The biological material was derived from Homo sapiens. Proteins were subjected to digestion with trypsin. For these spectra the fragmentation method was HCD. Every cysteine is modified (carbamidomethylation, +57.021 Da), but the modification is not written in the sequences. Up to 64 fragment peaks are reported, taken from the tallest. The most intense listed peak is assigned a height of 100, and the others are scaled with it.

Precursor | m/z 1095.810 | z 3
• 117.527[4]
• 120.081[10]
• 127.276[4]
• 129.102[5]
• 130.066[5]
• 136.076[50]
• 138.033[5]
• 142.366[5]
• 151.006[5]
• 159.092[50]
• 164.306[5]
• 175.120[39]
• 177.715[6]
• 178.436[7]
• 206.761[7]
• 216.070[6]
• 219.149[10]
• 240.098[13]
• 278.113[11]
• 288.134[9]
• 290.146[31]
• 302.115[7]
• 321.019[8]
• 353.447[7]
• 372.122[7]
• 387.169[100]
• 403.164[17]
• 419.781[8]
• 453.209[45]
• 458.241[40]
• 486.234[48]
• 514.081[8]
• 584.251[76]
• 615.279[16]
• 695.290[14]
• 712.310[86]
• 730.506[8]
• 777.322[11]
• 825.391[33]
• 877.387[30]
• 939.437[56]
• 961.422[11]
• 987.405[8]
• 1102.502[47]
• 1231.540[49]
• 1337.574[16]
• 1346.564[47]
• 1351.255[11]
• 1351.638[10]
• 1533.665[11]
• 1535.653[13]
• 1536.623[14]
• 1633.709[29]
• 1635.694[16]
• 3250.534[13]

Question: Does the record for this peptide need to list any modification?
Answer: Yes. To be listed: cyclisation to pyroglutamate on the N-terminus.

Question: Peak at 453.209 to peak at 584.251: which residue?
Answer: With a residue mass of 131.040, methionine (M) matches the gap of 131.042.

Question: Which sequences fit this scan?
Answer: [-17.0265]-QQFVEYDKNSDDTVTWDEYNIQMYDR
Certainty: 0.99
Runners-up: none

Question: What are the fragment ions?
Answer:
120.081,imm(F)
136.076,imm(Y)
159.092,imm(W)
175.120,y1
240.098,b2
278.113,int(YN)
288.134,int(TW)
290.146,y2
302.115,int(WD)
387.169,b3
403.164,int(TWD)
453.209,y3
458.241,a4
486.234,b4
584.251,y4
615.279,b5
695.290,y5-NH3
712.310,y5
777.322,b13²⁺
825.391,y6
877.387,b15²⁺
939.437,y7
961.422,b16-H2O²⁺
1102.502,y8
1231.540,y9
1337.574,b11
1346.564,y10
1535.653,b13-H2O
1536.623,b13-NH3
1633.709,y12
1635.694,b14-NH3

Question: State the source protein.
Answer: Reticulocalbin-2 (RCN2, Q14257), residues 104 to 129.

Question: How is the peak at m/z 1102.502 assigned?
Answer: Identity of m/z 1102.502: y8 - the last 8 residues (YNIQMYDR), charge 1+.

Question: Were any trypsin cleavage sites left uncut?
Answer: Yes, 1; the enzyme did not cut after K8.